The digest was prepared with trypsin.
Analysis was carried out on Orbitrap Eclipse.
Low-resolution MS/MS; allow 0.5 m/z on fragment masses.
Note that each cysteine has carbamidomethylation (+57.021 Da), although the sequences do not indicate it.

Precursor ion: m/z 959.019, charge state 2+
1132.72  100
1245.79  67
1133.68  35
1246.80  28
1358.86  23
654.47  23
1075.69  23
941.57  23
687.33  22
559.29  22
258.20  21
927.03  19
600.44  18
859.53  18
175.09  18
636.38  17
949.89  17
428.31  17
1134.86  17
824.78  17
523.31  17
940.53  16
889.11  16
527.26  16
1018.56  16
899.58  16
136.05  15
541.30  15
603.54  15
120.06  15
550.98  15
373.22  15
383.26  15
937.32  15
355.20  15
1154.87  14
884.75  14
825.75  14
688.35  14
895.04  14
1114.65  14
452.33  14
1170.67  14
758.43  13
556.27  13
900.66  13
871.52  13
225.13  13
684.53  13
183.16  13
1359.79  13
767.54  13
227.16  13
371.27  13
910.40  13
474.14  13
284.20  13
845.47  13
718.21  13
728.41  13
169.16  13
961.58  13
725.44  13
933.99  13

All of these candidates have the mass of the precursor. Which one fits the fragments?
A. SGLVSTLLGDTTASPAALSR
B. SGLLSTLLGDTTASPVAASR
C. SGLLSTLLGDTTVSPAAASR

B, sequence SGLLSTLLGDTTASPVAASR. b and y ions matched to peaks: 3 for A, 12 for B and 10 for C.

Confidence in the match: 0.99
Annotated peaks:
- y1, 175.09
- b3, 258.20
- b4, 371.27
- b6-18, 541.30
- b6, 559.29
- y6, 600.44
- b7-18, 654.47
- y7, 687.33
- y8, 758.43
- b8-18, 767.54
- y9, 859.53
- y11, 1075.69
- y12-18, 1114.65
- y12, 1132.72
- y12 M+1, 1133.68
- y13, 1245.79
- y13 M+1, 1246.80
- y14, 1358.86
- y14 M+1, 1359.79